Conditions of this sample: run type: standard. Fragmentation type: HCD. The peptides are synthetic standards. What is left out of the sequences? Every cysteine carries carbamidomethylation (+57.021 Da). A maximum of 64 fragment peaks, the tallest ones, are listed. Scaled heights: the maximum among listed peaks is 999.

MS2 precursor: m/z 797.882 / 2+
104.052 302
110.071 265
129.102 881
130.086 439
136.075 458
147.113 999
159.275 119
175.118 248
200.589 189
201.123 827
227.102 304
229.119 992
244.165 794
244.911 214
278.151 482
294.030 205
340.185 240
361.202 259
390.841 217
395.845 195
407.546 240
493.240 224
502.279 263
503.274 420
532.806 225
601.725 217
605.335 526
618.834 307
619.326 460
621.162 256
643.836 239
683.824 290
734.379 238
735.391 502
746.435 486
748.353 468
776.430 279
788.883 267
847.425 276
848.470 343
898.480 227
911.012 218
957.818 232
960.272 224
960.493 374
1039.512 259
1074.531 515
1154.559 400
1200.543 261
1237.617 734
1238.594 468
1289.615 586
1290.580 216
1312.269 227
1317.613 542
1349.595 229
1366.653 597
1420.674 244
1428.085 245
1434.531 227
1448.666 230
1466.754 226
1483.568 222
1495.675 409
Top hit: VEEYNLRYSYMK
Match probability: 99%
Runners-up: -
Mods: none
Chemical formula: C72H107N17O22S
Backbone bonds with an ion: 9 of 11
Observed mass: 1593.749 Da
Order not shown by the fragments: R7-S9
Peak assignments:
mz,ion
104.052,immonium M
129.102,y1-18
130.086,y1-17
136.075,immonium Y
147.113,y1
201.123,a2
229.119,b2
278.151,y2
683.824,y10^2+
748.353,b6
788.883,precursor-18^2+
847.425,y6
960.493,y7
1074.531,y8
1154.559,b9
1237.617,y9
1289.615,a10
1317.613,b10
1349.595,y10-17
1366.653,y10
1448.666,b11
1495.675,y11